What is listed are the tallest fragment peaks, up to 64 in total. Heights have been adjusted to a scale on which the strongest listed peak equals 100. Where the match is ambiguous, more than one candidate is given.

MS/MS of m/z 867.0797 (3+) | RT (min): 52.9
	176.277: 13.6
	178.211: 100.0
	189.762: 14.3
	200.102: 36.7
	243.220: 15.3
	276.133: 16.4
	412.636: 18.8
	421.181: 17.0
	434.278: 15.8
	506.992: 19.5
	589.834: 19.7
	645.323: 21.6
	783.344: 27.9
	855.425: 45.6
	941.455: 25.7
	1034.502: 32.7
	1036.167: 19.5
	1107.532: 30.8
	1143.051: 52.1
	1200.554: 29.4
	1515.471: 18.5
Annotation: 421.181 = y4 | 783.344 = y7 +FNT | 941.455 = y17++ | 1107.532 = y20++ +FNA | 1143.051 = y21++ +A | 1200.554 = y22++ +D | 200.102 = b2 +AQ
Best match: AQDAFNAELQRDLSGTVFNTGGC(cam)K
ID confidence: fairly high
Elemental formula: C109H171N33O39S; Calculated monoisotopic mass: 2598.2133 Da; Explained intensity: 37%; Order not shown by the fragments: A1-Q2, F5-A7, E8-V17, F18-T20, G21-K24

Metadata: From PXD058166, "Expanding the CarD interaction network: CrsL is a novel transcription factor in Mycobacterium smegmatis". Source organism: Mycolicibacterium smegmatis. Sample conditions: material: cells; genotype: wild type (untagged); time: stationary phase (24 h); medium: Middlebrook 7H9 with 0.2% glycerol and 0.05% Tween 80; extract: anti-FLAG immunoprecipitation eluate. The proteins had been digested by trypsin. Acquisition details: instrument Orbitrap Fusion Lumos, fragmentation HCD.